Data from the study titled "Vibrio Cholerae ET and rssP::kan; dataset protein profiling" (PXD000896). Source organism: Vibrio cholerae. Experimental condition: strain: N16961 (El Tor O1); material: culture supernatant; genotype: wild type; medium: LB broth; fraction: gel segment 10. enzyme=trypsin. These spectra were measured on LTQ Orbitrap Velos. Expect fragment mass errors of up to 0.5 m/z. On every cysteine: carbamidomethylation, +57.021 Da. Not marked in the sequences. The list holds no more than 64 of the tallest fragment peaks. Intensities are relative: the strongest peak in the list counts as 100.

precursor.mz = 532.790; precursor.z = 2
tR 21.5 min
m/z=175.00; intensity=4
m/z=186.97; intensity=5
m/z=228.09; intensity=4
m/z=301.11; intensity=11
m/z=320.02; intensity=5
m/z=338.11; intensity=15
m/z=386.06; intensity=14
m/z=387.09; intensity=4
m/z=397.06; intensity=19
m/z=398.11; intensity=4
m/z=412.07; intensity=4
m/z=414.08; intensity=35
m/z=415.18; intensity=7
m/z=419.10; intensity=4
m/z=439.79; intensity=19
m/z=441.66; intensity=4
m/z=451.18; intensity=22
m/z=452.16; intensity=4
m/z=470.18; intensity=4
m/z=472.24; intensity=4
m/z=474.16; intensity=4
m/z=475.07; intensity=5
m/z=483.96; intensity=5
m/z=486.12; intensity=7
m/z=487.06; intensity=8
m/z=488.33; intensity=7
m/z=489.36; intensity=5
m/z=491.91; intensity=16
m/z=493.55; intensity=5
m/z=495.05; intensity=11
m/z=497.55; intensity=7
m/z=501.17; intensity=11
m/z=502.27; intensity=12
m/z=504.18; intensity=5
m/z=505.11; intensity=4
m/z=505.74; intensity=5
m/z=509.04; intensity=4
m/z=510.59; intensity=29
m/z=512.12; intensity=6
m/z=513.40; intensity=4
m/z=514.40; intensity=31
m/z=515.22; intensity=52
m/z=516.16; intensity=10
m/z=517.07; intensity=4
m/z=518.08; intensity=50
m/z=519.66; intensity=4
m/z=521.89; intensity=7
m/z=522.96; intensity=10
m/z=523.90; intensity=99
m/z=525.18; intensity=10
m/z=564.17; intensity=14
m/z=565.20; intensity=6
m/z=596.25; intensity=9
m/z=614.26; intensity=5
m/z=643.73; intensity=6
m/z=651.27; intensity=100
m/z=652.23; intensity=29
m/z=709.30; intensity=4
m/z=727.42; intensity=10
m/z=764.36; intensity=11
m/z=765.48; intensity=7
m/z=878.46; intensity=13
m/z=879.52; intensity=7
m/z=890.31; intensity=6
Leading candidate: DANISLIYR
Probability: 0.99
Modified residues: none; Formula: C47H77N13O15; Matched intensity: 56%; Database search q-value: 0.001; Source protein: Hemolysin (hlyA, P09545); Protein positions: 202-210; Protein's organism: Vibrio cholerae; Neutral mass: 1063.565 Da; Order taken from the database: D1-A2
Peak labels:
- y1, 175.00
- b2, 186.97
- b3, 301.11
- y2-H2O, 320.02
- y2, 338.11
- b4-NH3, 397.06
- b4-NH3 13C, 398.11
- b4, 414.08
- b4 13C, 415.18
- y7^2, 439.79
- y3, 451.18
- y3 13C, 452.16
- b5, 501.17
- p-H2O^2, 523.90
- y4, 564.17
- y4 13C, 565.20
- b6-H2O, 596.25
- b6, 614.26
- y5, 651.27
- y5 13C, 652.23
- b7-H2O, 709.30
- b7, 727.42
- y6, 764.36
- y6 13C, 765.48
- y7, 878.46
- y7 13C, 879.52
- b8, 890.31